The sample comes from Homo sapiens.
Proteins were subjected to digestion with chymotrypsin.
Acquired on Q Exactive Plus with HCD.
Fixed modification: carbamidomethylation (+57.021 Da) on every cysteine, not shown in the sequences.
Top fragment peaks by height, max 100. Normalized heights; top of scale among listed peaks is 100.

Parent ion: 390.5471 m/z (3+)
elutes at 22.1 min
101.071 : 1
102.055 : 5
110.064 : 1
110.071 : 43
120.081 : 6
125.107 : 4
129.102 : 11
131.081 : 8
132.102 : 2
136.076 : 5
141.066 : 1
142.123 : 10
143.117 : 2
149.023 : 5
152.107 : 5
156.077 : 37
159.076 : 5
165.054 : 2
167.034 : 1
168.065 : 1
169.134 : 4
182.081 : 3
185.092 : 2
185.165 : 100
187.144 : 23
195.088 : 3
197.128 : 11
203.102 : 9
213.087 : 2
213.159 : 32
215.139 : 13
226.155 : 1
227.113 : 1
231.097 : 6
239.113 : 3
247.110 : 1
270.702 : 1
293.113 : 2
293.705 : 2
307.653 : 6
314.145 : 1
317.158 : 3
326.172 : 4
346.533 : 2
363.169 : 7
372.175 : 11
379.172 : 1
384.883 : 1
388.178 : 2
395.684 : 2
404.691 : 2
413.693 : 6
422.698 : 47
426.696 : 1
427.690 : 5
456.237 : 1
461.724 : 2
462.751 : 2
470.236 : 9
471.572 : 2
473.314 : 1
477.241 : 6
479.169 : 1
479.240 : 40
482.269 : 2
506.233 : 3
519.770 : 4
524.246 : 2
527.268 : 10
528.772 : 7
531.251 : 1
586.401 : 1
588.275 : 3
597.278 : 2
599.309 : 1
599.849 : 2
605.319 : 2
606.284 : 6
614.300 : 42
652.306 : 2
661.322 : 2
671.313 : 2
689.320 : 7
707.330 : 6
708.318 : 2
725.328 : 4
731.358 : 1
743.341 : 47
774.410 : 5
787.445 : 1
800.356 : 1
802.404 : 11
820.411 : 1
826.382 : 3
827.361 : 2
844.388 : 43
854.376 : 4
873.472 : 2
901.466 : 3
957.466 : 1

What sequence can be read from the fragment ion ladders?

From precursor m/z 390.5471 and charge 3+, the neutral mass comes to 1168.619 Da.

y series (read from the C-terminus; start 19.018, water plus a proton):
y1 156.077: +137.059 = H
y2 227.113: +71.036 = A
y3 314.145: +87.032 = S
y5 527.268: +213.123 = maybe G + R, or N + V; order not shown
y6 614.300: +87.032 = S
y7 743.341: +129.041 = E
y8 844.388: +101.047 = T
y9 957.466: +113.078 = L/I
Going from the last y ion to the whole peptide (MH+): 212.16 = maybe L/I + V; order not shown

Reading, N- to C-terminus: [212.16 Da]LTES[213.123 Da]SAH (unresolved stretches are given as masses). Read L as L or I.

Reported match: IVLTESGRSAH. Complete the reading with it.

IV accounts for the 212.16 gap (calc. 212.152).
GR accounts for the 213.123 gap (calc. 213.123).
The whole peptide comes to 1168.620 Da, against 1168.619 measured.

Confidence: 99%
Marked peaks: immonium E (102.055); immonium H (110.071); SA-CO internal (131.081); SA-H2O internal (141.066); y1 (156.077); SA internal (159.076); a2 (185.165); LT-CO internal (187.144); LT-H2O internal (197.128); TE-CO internal (203.102); TE-H2O internal (213.087); b2 (213.159); LT internal (215.139); y2 (227.113); TE internal (231.097); y6++ (307.653); y3 (314.145); y7-H2O++ (363.169); y7++ (372.175); y8-H2O++ (413.693); y8++ (422.698); y9-H2O++ (470.236); y9++ (479.240); y10-H2O++ (519.770); y5 (527.268); y10++ (528.772); y6-NH3 (597.278); y6 (614.300); y7-H2O (725.328); y7 (743.341); y8-H2O (826.382); y8-NH3 (827.361); y8 (844.388); y9 (957.466)